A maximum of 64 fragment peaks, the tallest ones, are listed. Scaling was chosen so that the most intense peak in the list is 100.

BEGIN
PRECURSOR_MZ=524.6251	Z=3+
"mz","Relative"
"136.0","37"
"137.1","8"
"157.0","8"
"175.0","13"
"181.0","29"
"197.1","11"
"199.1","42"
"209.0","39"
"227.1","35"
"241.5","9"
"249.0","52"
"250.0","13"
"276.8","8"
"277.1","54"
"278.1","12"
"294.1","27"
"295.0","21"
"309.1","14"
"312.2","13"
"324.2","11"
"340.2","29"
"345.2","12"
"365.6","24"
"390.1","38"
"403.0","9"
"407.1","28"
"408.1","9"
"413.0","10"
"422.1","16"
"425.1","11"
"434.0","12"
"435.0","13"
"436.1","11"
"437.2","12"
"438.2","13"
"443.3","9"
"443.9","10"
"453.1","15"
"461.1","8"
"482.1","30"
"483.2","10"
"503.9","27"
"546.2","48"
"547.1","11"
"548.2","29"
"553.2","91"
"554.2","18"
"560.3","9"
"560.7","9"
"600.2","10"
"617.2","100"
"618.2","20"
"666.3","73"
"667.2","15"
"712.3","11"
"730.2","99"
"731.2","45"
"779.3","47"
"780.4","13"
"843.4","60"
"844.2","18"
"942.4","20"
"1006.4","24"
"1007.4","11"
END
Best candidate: EPLLLYLLASM(ox)HR
Match confidence: very strong
Formula: C72H118N18O19S | Calculated mass: 1570.8541 Da | Error: -0.4 ppm | Share of listed intensity explained: 49% | Cleavages seen: 9 of 12 | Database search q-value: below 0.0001 | Protein's organism: Trichodesmium erythraeum | Measured neutral mass: 1570.853 Da | Order taken from the database: E1-P2, S10-H12
Fragment ions:
- 136.0: imm(Y)
- 175.0: y1
- 199.1: a2
- 209.0: b2-H2O
- 227.1: b2
- 294.1: y2-H2O
- 309.1: y5^2+
- 312.2: y2 or a3
- 340.2: b3
- 365.6: y6^2+ or b6^2+
- 422.1: y7^2+ or b7^2+
- 453.1: b4
- 503.9: y8^2+
- 546.2: y4
- 547.1: y4 13C
- 560.3: y9^2+
- 600.2: y5-NH3
- 617.2: y5
- 618.2: y5 13C
- 730.2: y6
- 731.2: y6 13C
- 843.4: y7
- 844.2: y7 13C
- 1006.4: y8
- 1007.4: y8 13C

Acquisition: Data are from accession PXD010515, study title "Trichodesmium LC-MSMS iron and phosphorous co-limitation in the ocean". organism=Trichodesmium erythraeum IMS101. Experimental condition: strain: IMS101. Digested with trypsin. Mass spectrometer used: Orbitrap Fusion. MS2 resolution: low (0.5 m/z tolerance).